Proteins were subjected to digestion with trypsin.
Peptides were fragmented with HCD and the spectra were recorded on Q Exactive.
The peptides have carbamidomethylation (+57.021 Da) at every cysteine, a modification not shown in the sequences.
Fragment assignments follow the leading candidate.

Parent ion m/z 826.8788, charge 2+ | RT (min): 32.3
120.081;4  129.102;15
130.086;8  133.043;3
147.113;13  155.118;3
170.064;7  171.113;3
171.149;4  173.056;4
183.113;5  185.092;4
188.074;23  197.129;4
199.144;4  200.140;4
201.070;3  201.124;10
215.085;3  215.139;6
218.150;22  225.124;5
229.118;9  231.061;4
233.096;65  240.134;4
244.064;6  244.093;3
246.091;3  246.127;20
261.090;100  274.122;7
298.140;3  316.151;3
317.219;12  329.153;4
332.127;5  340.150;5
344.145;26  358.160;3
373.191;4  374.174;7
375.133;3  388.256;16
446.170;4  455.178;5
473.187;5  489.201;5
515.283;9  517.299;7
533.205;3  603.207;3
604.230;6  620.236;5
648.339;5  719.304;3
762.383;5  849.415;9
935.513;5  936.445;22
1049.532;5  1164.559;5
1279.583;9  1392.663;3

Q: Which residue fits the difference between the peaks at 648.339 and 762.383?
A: Spacing 114.044 -> asparagine (N), residue mass 114.043.

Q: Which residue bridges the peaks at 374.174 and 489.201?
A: Between the peaks lies a gap of 115.027, matching aspartate (D), for which the residue mass is 115.027.

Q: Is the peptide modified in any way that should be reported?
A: No, nothing to report.

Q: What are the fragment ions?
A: 147.113 is y1 +K; 218.150 is y2 +A; 317.219 is y3 +V; 388.256 is y4 +A; 517.299 is y5 +E; 648.339 is y6 +M; 762.383 is y7 +N; 849.415 is y8 +S; 936.445 is y9 +S; 1049.532 is y10 +L; 1164.559 is y11 +D; 1279.583 is y12 +D; 1392.663 is y13 +I; 261.090 is b2 +ME; 374.174 is b3 +I; 489.201 is b4 +D; 604.230 is b5 +D; 129.102 is y1-H2O; 130.086 is y1-NH3; 200.140 is y2-H2O; 201.124 is y2-NH3; 233.096 is a2; 171.113 is internal AV; 229.118 is internal ID; 231.061 is internal DD; 246.091 is internal NM; 298.140 is internal DLS-H2O; 316.151 is internal DLS; 332.127 is internal MEA; 340.150 is internal EID-H2O; 344.145 is internal IDD; 358.160 is internal EID; 375.133 is internal NME; 446.170 is internal NMEA; 473.187 is internal EIDD

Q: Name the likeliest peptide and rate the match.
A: MEIDDLSSNMEAVAK
Confidence: 99%

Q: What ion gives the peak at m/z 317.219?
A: You are looking at y3 at m/z 317.219, which corresponds to the last 3 residues (VAK), charge 1+.

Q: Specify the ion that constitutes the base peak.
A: Identity of m/z 261.090: b2 - the first 2 residues (ME), charge 1+.